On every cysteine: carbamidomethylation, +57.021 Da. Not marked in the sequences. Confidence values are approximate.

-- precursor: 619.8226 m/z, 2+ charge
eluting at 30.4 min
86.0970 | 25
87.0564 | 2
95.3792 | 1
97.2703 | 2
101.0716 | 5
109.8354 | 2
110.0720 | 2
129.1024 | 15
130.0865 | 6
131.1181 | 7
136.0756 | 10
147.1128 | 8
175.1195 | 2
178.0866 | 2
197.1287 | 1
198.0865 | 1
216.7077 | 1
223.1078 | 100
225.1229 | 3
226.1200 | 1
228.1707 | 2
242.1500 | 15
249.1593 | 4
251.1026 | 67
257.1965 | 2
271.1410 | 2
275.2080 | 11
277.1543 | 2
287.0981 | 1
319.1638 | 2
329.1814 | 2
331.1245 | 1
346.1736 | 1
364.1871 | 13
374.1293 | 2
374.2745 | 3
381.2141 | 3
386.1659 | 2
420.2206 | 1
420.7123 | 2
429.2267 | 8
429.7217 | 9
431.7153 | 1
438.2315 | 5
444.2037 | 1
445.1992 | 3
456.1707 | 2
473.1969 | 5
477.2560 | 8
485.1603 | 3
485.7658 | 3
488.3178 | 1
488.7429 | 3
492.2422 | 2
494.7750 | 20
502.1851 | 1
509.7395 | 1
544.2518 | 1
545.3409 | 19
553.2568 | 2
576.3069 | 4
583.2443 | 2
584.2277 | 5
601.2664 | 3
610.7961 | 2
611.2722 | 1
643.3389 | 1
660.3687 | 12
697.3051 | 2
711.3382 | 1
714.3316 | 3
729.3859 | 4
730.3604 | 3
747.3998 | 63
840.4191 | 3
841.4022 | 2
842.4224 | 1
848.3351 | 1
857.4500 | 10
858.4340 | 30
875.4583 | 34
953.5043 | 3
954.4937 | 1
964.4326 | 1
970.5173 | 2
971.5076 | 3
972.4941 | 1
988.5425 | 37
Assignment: SYLQSDGNVKK
Reliability: secure
Modified residues: none
Calculated mass: 1237.6303 Da
Source protein: Chaperone protein HtpG (PBR_1050, D8DST1)
Protein's organism: Segatella baroniae
Observed mass: 1237.631 Da
Residues the ladder does not order: none
Assignments:
86.10 → immonium L/I
87.06 → immonium N
101.07 → immonium Q
129.10 → y_1-18
130.09 → y_1-17
136.08 → immonium Y
147.11 → y_1
223.11 → a_2
228.17 → int. VK
242.15 → int. LQ
249.16 → int. YL-28
251.10 → b_2
257.20 → y_2-18
271.14 → int. GNV
275.21 → y_2
277.15 → int. YL
287.10 → int. DGN
329.18 → int. LQS
331.12 → int. QSD
346.17 → b_3-18
364.19 → b_3
374.13 → int. SDGN
374.27 → y_3
386.17 → int. DGNV
429.23 → y_8-18(2+)
429.72 → y_8-17(2+)
438.23 → y_8(2+)
485.77 → y_9-18(2+)
488.32 → y_4
492.24 → b_4
494.78 → y_9(2+)
545.34 → y_5
576.31 → y_10(2+)
643.34 → y_6-17
660.37 → y_6
729.39 → y_7-18
747.40 → y_7
848.34 → b_8-17
857.45 → y_8-18
858.43 → y_8-17
875.46 → y_8
964.43 → b_9
971.51 → y_9-17
988.54 → y_9

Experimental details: The sample was prepared from Segatella baroniae B14. The sample: strain: B14; material: cells; medium: M2-B. Digestion protease: trypsin. Acquired on Q Exactive HF with HCD.